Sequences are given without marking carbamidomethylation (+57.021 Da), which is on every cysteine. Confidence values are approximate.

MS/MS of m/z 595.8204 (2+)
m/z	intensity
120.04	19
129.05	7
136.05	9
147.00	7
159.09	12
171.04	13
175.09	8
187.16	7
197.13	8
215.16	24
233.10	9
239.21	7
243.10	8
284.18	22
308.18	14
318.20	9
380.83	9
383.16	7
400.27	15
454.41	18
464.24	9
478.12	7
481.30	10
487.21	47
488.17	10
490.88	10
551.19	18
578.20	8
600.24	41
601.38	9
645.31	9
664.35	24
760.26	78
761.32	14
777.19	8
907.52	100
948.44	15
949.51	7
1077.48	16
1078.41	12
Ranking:
  IGIFCISPQR, probability 99%
Mods: only the fixed ones
Cleavages seen: 8 of 9
Protein: Polyamine-transporting ATPase 13A3 (ATP13A3, Q9H7F0)
Position in protein: 476-485
Taxon: Homo sapiens
Neutral mass: 1189.626 Da
Order not fixed by the main ion series: P8-Q9
Matched peaks:
120.04	19	Imm-F
129.05	7	?
136.05	9	?
147.00	7	?
159.09	12	?
171.04	13	b2
175.09	8	y1
187.16	7	?
197.13	8	?
215.16	24	?
233.10	9	?
239.21	7	?
243.10	8	?
284.18	22	b3
308.18	14	?
318.20	9	?
380.83	9	y6++
383.16	7	y3-NH3
400.27	15	y3
454.41	18	y7++
464.24	9	?
478.12	7	?
481.30	10	?
487.21	47	y4
488.17	10	y4 isotope
490.88	10	?
551.19	18	?
578.20	8	?
600.24	41	y5
601.38	9	y5 isotope
645.31	9	?
664.35	24	?
760.26	78	y6
761.32	14	y6 isotope
777.19	8	?
907.52	100	y7
948.44	15	?
949.51	7	?
1077.48	16	y9
1078.41	12	y9 isotope

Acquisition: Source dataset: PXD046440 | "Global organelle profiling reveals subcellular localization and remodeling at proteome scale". The study covers Homo sapiens and Human coronavirus OC43. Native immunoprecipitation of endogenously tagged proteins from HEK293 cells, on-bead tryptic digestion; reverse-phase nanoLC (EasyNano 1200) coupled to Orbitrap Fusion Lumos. Sample conditions: strain: HEK293; material: cells. The digesting enzyme was trypsin. The instrument in this experiment was Orbitrap Fusion Lumos; ions were fragmented by HCD. Fragments were measured at unit resolution, so match them within 0.5 m/z.